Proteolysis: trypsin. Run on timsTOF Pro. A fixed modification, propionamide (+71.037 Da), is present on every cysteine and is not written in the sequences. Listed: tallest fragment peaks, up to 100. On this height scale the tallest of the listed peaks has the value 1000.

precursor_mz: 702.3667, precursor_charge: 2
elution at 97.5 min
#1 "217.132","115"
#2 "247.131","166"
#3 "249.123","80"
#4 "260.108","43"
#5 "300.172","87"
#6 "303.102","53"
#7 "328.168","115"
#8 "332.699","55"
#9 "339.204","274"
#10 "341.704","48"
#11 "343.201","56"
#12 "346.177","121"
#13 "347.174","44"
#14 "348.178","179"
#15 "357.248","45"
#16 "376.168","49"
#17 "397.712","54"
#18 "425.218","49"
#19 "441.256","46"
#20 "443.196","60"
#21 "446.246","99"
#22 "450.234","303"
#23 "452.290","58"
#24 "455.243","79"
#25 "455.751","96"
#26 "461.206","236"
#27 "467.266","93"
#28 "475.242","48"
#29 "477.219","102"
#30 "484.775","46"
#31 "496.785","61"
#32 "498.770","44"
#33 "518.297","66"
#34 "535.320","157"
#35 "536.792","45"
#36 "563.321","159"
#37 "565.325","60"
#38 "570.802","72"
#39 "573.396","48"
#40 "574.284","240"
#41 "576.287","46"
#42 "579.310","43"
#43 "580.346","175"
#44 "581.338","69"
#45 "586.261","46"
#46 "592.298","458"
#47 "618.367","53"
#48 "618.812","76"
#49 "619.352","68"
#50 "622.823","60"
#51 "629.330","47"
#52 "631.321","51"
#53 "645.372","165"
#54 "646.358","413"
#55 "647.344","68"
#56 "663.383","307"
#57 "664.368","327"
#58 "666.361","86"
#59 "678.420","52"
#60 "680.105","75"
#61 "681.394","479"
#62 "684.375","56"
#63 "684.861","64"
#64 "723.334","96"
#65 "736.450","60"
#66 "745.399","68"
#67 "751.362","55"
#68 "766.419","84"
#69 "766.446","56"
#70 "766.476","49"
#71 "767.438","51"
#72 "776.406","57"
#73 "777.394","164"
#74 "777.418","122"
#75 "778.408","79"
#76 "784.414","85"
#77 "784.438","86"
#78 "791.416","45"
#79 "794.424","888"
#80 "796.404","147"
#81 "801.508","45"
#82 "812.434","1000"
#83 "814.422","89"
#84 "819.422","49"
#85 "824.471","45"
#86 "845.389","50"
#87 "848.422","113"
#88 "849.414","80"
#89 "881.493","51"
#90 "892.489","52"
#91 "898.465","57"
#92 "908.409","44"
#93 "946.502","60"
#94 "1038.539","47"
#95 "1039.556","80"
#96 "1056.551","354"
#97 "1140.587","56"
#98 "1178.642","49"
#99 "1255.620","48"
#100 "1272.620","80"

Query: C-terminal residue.
Leucine or isoleucine [L/I].

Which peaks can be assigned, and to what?
247.131 -> y_2+, 249.123 -> FT internal, 328.168 -> ITM-H2O internal, 339.204 -> b_3+, 343.201 -> QIT internal, 346.177 -> ITM internal, 348.178 -> y_3+, 376.168 -> MPF internal, 450.234 -> b_4-NH3+, 452.290 -> PIQI internal, 461.206 -> PFTD internal, 467.266 -> b_4+, 477.219 -> TMPF internal, 563.321 -> b_5-NH3+, 574.284 -> y_5-H2O+, 580.346 -> b_5+, 592.298 -> y_5+, 663.383 -> b_6-H2O+, 664.368 -> b_6-NH3+, 681.394 -> b_6+, 684.375 -> PIQITM internal, 723.334 -> y_6+, 784.438 -> a_7+, 794.424 -> b_7-H2O+, 812.434 -> b_7+, 1038.539 -> b_9-H2O+, 1056.551 -> b_9+, 1140.587 -> b_10-NH3+, 1255.620 -> b_11-NH3+, 1272.620 -> b_11+

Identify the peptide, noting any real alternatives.
- QPIQITMPFTDI [99%]

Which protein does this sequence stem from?
CB1 cannabinoid receptor-interacting protein 1 (CNRIP1, Q96F85), residues 103 to 114.

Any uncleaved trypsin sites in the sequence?
No site was missed.

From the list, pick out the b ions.
b3, b4, b5, b6, b7, b9 and b11.

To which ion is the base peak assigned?
Ion b_7+ is the peak at m/z 812.434: the first 7 residues (QPIQITM), charge 1+.